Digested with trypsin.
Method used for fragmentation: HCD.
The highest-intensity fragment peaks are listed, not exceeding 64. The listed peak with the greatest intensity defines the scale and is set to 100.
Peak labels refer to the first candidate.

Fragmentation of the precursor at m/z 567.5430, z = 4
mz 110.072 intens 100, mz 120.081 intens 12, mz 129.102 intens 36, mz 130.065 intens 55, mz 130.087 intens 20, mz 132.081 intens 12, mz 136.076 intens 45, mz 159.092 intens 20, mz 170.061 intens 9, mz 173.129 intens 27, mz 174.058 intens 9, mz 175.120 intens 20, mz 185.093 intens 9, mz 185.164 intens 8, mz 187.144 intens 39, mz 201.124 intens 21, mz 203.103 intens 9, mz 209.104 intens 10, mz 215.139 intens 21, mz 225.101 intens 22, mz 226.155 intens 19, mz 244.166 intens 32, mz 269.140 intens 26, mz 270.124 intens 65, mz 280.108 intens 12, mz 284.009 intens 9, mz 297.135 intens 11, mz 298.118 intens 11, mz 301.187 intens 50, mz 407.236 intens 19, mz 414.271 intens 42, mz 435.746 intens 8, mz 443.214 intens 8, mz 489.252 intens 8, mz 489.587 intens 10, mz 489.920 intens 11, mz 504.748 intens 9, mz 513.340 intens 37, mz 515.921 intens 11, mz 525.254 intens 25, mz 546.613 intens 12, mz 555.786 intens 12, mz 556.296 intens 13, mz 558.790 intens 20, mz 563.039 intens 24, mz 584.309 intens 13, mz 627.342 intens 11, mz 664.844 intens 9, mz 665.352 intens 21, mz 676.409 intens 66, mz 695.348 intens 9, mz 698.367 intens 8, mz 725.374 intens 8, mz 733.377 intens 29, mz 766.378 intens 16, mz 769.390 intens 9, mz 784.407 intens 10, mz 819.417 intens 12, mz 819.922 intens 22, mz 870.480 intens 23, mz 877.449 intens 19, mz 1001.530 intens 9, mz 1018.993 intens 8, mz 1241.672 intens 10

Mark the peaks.
110.072 immonium H, 676.409 y6, 301.187 y3, 136.076 immonium Y, 414.271 y4, 187.144 int. TI-CO, 513.340 y5, 129.102 y1-H2O, 244.166 y2, 733.377 y13^2, 173.129 int. SL-CO, 563.039 precursor-H2O^4, 870.480 y8, 819.922 y15^2 iso1, 225.101 int. HS, 215.139 int. TI, 201.124 int. SL, 159.092 immonium W, 130.087 y1-NH3, 226.155 y2-H2O, 407.236 y7^2, 584.309 y16^3, 819.417 y15^2, 555.786 y10-H2O^2, 546.613 y15^3, 298.118 b2-NH3, 489.920 y13^3 iso2, 297.135 b2-H2O, 784.407 b7-H2O, 1241.672 y11, 489.587 y13^3 iso1, 209.104 int. AH, 203.103 int. TT, 664.844 y12^2, 504.748 b9-H2O^2, 185.093 int. TT-H2O, 435.746 y8^2, 489.252 y13^3

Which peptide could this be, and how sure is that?
* QWTTITAHSLEEGHYVIGPK (prob. 0.99)

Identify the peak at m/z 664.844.
The ion at m/z 664.844 is y12^2, corresponding to the last 12 residues (SLEEGHYVIGPK), charge 2+.

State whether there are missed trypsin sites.
None were missed.